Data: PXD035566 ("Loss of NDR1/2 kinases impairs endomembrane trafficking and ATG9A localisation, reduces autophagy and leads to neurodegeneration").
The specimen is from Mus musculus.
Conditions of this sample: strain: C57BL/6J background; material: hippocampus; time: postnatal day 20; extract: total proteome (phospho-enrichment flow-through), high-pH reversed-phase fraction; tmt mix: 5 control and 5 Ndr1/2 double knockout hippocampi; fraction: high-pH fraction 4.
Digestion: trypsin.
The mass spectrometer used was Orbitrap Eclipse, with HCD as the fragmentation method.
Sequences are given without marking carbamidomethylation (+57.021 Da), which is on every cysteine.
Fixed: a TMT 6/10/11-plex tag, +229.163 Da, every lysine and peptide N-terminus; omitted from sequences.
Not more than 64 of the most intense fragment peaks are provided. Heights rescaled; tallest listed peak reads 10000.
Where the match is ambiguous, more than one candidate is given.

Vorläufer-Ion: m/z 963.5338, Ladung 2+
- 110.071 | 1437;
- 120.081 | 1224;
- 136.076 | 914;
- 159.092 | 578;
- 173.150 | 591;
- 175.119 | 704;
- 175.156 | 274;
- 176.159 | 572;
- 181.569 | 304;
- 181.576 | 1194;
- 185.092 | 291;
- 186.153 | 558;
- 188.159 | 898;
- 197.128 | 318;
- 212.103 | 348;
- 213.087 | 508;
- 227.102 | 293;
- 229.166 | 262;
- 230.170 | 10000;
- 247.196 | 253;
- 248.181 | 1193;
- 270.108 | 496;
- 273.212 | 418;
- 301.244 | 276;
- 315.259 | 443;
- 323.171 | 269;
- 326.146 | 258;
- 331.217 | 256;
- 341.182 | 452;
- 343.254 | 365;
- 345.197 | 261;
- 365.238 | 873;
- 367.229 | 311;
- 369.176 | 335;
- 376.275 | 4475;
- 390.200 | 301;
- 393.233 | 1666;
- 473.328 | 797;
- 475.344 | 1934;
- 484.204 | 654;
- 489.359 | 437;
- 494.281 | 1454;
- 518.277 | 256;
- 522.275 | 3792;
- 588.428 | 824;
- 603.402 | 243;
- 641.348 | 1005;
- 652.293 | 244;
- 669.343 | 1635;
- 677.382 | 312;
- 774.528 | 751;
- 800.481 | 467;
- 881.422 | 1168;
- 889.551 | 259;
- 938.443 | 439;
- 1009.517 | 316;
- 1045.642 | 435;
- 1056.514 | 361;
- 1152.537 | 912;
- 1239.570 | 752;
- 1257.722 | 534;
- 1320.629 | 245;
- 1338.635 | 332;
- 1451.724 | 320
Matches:
1. YEFPDGVDSVIVK - 0.99
Theoretical neutral mass: 1925.0552 Da
Mass error: -1.1 ppm
Intensity explained: 69%
Bond coverage: 11 of 12
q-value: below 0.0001
Species: Mus musculus
Precursor neutral mass: 1925.053 Da
Order not fixed by the main ion series: P4-D5
Fragment assignments: y1 at 376.275, y2 at 475.344, y3 at 588.428, y5 at 774.528, y6 at 889.551, y8 at 1045.642, y10 at 1257.722, b1 at 393.233, b2 at 522.275, b3 at 669.343, b5 at 881.422, b6 at 938.443, b8 at 1152.537, b9 at 1239.570, b10 at 1338.635, b11 at 1451.724, b10-H2O at 1320.629, a1 at 365.238, a2 at 494.281, a3 at 641.348, internal PD-CO at 185.092, internal PD at 213.087, internal PDG at 270.108, internal PDGV at 369.176, internal PDGVD at 484.204, immonium F at 120.081, immonium Y at 136.076, cleaved tag at 230.170